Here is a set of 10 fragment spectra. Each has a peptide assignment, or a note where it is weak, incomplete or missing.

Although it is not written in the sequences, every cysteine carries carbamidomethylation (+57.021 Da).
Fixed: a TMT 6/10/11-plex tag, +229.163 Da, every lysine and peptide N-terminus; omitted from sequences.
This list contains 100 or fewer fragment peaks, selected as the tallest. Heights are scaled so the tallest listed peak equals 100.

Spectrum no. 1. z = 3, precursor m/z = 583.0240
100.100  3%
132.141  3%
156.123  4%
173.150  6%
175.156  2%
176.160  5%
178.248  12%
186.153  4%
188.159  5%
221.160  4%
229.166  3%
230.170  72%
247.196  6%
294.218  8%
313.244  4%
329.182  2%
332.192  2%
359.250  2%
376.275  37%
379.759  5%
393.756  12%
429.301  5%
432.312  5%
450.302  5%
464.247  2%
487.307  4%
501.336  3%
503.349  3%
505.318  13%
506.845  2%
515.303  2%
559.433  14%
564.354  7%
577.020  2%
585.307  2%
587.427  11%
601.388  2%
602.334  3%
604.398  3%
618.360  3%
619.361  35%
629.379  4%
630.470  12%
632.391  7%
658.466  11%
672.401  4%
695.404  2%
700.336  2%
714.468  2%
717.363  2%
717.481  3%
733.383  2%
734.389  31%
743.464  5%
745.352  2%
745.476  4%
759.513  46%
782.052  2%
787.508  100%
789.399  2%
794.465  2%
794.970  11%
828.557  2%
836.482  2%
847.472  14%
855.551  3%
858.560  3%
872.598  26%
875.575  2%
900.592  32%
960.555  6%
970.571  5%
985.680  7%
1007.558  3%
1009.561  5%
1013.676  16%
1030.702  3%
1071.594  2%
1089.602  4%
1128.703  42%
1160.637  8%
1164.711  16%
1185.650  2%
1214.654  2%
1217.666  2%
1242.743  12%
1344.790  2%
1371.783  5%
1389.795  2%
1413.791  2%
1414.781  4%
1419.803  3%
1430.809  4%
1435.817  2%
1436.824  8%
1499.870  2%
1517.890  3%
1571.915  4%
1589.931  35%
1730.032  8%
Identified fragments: y1 at 376.275, y2 at 505.318, y3 at 619.361, y4 at 734.389, y5 at 847.472, y6 at 960.555, y7 at 1089.602, y8 at 1160.637, b1 at 587.427, b1^2 at 294.218, b2 at 658.466, b3 at 787.508, b4 at 900.592, b5 at 1013.676, b6 at 1128.703, b7 at 1242.743, b8 at 1371.783, y1-NH3 at 359.250, y2-H2O at 487.307, y3-NH3 at 602.334, y4-NH3 at 717.363, y7-H2O at 1071.594, a1 at 559.433, a2 at 630.470, a3 at 759.513, a4 at 872.598, a5 at 985.680, parent-H2O^3 at 577.020, tag ion at 230.170
Top hit: KAELLDNEK
Confidence: firm

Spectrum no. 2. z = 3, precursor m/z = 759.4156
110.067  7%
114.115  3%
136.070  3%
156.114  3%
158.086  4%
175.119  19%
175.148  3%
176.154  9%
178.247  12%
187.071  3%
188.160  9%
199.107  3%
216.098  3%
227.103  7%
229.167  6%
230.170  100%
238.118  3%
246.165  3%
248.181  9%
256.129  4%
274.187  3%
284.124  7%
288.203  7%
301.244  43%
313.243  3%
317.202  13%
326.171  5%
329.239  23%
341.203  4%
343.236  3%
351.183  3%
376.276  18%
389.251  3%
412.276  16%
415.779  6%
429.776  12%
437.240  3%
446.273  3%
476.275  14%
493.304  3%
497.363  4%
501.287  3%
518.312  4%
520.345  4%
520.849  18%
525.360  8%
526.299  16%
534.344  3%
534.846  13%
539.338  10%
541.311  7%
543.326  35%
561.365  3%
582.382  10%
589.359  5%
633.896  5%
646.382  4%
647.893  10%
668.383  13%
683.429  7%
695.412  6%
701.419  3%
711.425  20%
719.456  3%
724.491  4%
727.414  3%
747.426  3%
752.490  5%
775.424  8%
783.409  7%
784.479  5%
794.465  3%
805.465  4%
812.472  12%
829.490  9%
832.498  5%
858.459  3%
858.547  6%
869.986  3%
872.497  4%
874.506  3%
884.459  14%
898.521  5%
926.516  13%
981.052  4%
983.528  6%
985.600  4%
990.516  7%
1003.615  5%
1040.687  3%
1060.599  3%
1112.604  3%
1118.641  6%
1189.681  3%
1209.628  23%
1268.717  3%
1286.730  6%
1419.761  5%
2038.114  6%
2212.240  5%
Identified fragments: y1 at 175.119, y2 at 288.203, y3 at 389.251, y4 at 446.273, y7 at 1003.615, y8 at 1118.641, y9 at 1189.681, y10 at 1286.730, b1 at 329.239, b2 at 476.275, b3 at 589.359, b4 at 646.382, b5 at 775.424, b7 at 990.516, y5-H2O at 541.311, y7-H2O at 985.600, y7-H2O^2 at 493.304, y10-H2O at 1268.717, b2-CH4SO at 412.276, b3-CH4SO at 525.360, b4-CH4SO at 582.382, b5-CH4SO at 711.425, b6-CH4SO at 812.472, b6-H2O at 858.459, b7-CH4SO at 926.516, b10-CH4SO at 1209.628, b16-CH4SO at 2038.114, a1 at 301.244, a3 at 561.365, a5 at 747.426, int PAD at 284.124, tag ion at 230.170
Top hit: VM(ox)LGETNPADSKP(ox)GTIR
Confidence: speculative

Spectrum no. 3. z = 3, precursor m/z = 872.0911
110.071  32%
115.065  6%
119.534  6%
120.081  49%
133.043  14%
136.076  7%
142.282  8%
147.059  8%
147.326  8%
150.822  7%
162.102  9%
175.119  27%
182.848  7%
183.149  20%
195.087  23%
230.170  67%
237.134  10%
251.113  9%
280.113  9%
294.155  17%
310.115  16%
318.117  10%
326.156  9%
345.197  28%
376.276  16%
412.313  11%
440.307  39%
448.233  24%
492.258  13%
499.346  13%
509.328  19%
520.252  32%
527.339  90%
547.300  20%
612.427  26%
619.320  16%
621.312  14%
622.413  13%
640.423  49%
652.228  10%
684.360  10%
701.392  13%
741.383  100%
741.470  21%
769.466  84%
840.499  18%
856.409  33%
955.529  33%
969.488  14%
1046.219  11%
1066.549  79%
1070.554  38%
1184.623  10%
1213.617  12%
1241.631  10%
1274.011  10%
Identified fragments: y1 at 175.119, y3 at 448.233, y4 at 547.300, y5 at 684.360, y6 at 741.383, y7 at 856.409, y8 at 969.488, y9 at 1066.549, y10 at 1213.617, b2 at 440.307, b3 at 527.339, b4 at 640.423, b5 at 769.466, b6 at 840.499, b7 at 955.529, b8 at 1070.554, b10 at 1241.631, b3-H2O at 509.328, b4-H2O at 622.413, a2 at 412.313, a3 at 499.346, a4 at 612.427, a5 at 741.470, int GH at 195.087, int HV at 237.134, int GHV at 294.155, int DGH at 310.115, int PLDGH at 520.252, int PLDGHV at 619.320, imm. H at 110.071, imm. F at 120.081, imm. C(cam) at 133.043, tag ion at 230.170
Top hit: PLSIEADDNGCFPLDGHVLCR
Confidence: firm

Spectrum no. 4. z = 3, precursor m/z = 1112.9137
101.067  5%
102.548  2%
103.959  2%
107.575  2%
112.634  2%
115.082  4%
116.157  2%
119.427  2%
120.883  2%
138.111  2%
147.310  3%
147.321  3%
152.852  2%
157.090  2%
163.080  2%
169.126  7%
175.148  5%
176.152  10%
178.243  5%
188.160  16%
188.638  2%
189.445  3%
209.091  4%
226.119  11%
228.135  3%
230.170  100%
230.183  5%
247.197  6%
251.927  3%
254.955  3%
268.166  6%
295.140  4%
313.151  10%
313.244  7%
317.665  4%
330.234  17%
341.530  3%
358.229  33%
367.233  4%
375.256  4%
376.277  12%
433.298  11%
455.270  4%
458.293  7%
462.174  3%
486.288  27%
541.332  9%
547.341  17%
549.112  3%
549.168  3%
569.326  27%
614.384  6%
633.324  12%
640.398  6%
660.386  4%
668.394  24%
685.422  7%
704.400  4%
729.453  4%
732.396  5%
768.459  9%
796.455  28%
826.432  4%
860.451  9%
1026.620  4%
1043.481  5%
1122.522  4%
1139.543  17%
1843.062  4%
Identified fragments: y1 at 376.277, y2 at 433.298, y3 at 547.341, y8 at 1139.543, b1 at 358.229, b2 at 486.288, b3 at 633.324, b4 at 732.396, b5 at 860.451, b3-CH4SO at 569.326, b4-CH4SO at 668.394, b5-CH4SO at 796.455, a1 at 330.234, a2 at 458.293, a4 at 704.400, int PVA at 268.166, int PQS-H2O at 295.140, int PQS at 313.151, int PVAV at 367.233, int SQSK at 660.386, tag ion at 230.170
Top hit: QQM(ox)VQPQSPVAVSQSKPGCYDNGK
Confidence: good

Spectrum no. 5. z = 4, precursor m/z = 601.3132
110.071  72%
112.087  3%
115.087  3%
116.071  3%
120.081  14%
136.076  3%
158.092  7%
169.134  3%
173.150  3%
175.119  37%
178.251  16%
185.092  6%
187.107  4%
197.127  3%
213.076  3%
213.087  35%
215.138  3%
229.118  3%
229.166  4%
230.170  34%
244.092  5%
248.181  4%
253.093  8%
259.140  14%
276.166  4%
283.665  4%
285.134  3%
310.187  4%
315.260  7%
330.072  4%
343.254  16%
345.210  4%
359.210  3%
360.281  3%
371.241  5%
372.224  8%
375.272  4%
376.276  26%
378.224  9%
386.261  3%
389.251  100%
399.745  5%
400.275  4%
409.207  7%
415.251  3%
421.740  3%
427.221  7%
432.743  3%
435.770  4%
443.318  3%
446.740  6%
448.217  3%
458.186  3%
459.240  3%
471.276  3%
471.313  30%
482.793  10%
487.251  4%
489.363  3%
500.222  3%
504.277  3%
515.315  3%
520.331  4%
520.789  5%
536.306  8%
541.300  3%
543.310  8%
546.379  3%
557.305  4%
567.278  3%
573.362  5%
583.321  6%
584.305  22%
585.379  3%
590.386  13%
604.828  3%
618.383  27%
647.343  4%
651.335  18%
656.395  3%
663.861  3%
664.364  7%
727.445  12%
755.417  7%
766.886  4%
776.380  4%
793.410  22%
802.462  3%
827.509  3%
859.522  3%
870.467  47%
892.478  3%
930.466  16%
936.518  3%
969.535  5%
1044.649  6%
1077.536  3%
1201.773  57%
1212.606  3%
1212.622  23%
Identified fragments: y1 at 376.276, y2 at 536.306, y3 at 664.364, y4 at 793.410, y5 at 930.466, y6 at 1077.536, y11^2 at 766.886, b1 at 343.254, b2 at 471.313, b3 at 618.383, b4^2 at 378.224, b5 at 870.467, b6 at 969.535, b7^2 at 520.789, b9 at 1212.622, y3-NH3 at 647.343, y4-NH3 at 776.380, b5-NH3^2 at 427.221, a1 at 315.260, a2 at 443.318, a3 at 590.386, int AGD at 244.092, imm. H at 110.071, imm. F at 120.081, tag ion at 230.170
Top hit: LQFHDVAGDIFHQ(deam)QCK
Confidence: good

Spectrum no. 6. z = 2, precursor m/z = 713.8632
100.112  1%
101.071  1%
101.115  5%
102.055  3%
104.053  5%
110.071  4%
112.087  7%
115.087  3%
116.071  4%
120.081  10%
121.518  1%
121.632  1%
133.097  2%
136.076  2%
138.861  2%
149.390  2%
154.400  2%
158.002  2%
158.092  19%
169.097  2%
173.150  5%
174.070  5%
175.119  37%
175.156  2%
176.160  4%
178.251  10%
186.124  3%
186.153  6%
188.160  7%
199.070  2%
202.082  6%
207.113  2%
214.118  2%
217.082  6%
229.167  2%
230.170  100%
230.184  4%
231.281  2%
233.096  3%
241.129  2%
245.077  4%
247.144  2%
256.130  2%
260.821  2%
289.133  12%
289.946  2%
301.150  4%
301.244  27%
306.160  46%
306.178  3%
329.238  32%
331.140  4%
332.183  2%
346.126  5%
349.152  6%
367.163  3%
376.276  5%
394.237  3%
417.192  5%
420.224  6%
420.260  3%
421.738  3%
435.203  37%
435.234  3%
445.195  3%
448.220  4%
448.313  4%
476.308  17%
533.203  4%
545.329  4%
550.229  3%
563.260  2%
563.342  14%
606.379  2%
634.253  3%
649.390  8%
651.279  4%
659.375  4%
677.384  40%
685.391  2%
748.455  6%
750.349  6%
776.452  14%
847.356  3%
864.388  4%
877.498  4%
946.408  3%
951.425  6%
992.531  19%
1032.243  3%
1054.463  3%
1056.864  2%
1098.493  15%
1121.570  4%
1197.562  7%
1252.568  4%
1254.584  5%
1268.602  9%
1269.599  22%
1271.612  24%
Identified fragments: y1 at 175.119, y2 at 306.160, y3 at 435.203, y4 at 550.229, y5 at 651.279, y6 at 750.349, y7 at 864.388, y8 at 951.425, y9 at 1098.493, b1 at 329.238, b2 at 476.308, b3 at 563.342, b4 at 677.384, b5 at 776.452, b6 at 877.498, b7 at 992.531, b8 at 1121.570, y1-NH3 at 158.092, y2-NH3 at 289.133, y3-H2O at 417.192, y4-NH3 at 533.203, y5-NH3 at 634.253, y6-NH3^2 at 367.163, y7-NH3 at 847.356, b3-H2O at 545.329, b4-H2O at 659.375, a1 at 301.244, a2 at 448.313, a4 at 649.390, a5 at 748.455, int NV-CO at 186.124, int TD-H2O at 199.070, int SN at 202.082, int NV at 214.118, int TD at 217.082, int DE at 245.077, int SNV at 301.150, int FSN-H2O at 331.140, int TDE at 346.126, int FSN at 349.152, int VTDE at 445.195, int FSNV at 448.220, imm. E at 102.055, imm. M at 104.053, imm. R-NH3 at 112.087, imm. F at 120.081, tag ion at 230.170
Top hit: VFSNVTDEMR
Confidence: firm

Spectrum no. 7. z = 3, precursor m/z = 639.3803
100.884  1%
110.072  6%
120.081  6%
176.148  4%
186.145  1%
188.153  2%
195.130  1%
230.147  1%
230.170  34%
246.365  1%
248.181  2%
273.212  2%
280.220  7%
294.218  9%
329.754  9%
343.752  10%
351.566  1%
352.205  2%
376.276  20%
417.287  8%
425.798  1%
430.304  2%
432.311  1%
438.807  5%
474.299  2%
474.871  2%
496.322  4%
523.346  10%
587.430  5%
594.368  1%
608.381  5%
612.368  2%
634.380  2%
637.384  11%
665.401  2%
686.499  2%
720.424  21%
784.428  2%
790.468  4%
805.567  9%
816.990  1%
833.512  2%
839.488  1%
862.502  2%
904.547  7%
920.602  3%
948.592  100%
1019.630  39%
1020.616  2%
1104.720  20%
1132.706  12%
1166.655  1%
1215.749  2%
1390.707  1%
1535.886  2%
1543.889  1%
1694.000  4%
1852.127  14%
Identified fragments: y1 at 376.276, y2 at 523.346, y3 at 637.384, y4 at 784.428, b1 at 587.430, b1^2 at 294.218, b2 at 686.499, b2^2 at 343.752, b3^2 at 417.287, b4 at 948.592, b5 at 1019.630, b6 at 1132.706, y4-CH4SO at 720.424, y5-CH4SO at 833.512, y6-CH4SO at 904.547, b7-CH4SO at 1215.749, a3 at 805.567, a4 at 920.602, a6 at 1104.720, imm. F at 120.081, tag ion at 230.170
Top hit: KVFDAIM(ox)NFK
Confidence: firm

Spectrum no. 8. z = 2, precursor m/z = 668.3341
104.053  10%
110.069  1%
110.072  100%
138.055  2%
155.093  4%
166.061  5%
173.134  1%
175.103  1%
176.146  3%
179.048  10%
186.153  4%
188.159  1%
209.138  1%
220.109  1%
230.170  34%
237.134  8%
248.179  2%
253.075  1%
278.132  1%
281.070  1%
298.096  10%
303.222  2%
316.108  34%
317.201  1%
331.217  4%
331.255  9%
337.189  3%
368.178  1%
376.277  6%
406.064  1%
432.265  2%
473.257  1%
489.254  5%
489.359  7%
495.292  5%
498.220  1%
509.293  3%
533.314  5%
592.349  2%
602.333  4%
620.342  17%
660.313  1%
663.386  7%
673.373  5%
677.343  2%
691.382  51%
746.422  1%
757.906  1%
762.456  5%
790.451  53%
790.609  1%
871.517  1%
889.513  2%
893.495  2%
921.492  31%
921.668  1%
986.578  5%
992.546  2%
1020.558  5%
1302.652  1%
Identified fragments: y1 at 179.048, y2 at 316.108, b1 at 331.217, b2 at 432.265, b3 at 533.314, b4 at 620.342, b5 at 691.382, b6 at 790.451, b7 at 921.492, b8 at 1020.558, y2-H2O at 298.096, b4-H2O at 602.333, b5-H2O at 673.373, a1 at 303.222, a4 at 592.349, a5 at 663.386, a6 at 762.456, a7 at 893.495, int VH-CO at 209.138, int VH at 237.134, imm. M at 104.053, imm. H at 110.072, tag ion at 230.170
Top hit: TTTSAVMVHC
Confidence: firm

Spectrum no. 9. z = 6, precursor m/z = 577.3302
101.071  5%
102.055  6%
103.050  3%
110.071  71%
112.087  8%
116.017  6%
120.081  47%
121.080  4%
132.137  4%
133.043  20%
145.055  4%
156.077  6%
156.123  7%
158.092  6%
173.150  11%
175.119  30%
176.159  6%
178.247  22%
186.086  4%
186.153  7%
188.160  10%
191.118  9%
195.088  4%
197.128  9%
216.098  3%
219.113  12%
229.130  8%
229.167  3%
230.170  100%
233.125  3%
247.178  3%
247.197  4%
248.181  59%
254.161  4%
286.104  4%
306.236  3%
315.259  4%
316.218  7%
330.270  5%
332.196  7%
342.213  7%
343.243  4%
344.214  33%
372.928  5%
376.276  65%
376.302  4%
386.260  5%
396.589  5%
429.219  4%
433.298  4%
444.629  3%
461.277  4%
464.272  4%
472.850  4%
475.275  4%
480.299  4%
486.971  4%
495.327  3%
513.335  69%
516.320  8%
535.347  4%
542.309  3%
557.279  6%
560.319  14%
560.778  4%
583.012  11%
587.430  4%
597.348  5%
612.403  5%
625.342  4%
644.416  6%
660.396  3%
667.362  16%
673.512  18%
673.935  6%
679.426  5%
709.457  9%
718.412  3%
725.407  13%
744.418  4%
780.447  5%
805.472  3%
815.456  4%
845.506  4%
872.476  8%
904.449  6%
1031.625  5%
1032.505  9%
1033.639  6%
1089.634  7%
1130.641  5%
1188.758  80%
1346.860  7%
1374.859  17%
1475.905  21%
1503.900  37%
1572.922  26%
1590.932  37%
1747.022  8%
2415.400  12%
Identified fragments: y1 at 376.276, y2 at 513.335, y3 at 612.403, y4 at 709.457, b1 at 587.430, b2^2 at 472.850, b4 at 1188.758, b5^2 at 644.416, b6 at 1374.859, b7 at 1503.900, b8 at 1590.932, b9^2 at 845.506, b10 at 1747.022, b10^3 at 583.012, y2-H2O at 495.327, b6-NH3^2 at 679.426, b8-H2O at 1572.922, a6 at 1346.860, a7 at 1475.905, int GQ-CO at 158.092, int GQ at 186.086, int PV at 197.128, int GAS at 216.098, int RP at 254.161, int SGQR at 429.219, imm. Q at 101.071, imm. E at 102.055, imm. H at 110.071, imm. R-NH3 at 112.087, imm. F at 120.081, imm. C(cam) at 133.043, tag ion at 230.170
Top hit: KKEDVSESVGASGQRPVFCPVHK isolated at M+1
Confidence: firm

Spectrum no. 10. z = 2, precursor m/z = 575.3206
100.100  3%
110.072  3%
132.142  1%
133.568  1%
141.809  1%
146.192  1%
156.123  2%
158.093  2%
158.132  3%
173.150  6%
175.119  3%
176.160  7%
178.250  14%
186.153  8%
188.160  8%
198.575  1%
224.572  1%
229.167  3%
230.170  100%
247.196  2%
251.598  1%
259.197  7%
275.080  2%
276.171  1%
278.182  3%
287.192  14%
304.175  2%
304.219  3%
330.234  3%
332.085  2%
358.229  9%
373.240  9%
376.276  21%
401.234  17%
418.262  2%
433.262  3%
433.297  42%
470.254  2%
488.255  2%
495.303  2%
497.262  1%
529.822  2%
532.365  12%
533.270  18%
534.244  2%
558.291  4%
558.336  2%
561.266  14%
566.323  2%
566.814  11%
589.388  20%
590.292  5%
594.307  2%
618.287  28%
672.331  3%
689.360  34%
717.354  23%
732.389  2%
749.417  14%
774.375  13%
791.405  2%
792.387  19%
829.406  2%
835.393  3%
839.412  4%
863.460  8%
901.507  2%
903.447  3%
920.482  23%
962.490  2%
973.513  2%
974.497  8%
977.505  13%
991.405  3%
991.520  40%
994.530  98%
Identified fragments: y1 at 376.276, y2 at 433.297, y3 at 532.365, y4 at 589.388, y5 at 749.417, y6 at 863.460, b1 at 287.192, b2 at 401.234, b3 at 561.266, b4 at 618.287, b5 at 717.354, b6 at 774.375, y5-NH3 at 732.389, a1 at 259.197, a2 at 373.240, a3 at 533.270, a4 at 590.292, a5 at 689.360, parent-H2O^2 at 566.323, parent-NH3^2 at 566.814, tag ion at 230.170
Top hit: GNCGVGK
Confidence: good

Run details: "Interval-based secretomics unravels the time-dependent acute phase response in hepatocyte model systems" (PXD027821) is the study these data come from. The origin of the sample is Homo sapiens. The peptides come from proteins digested with trypsin. Acquisition was done on Q Exactive.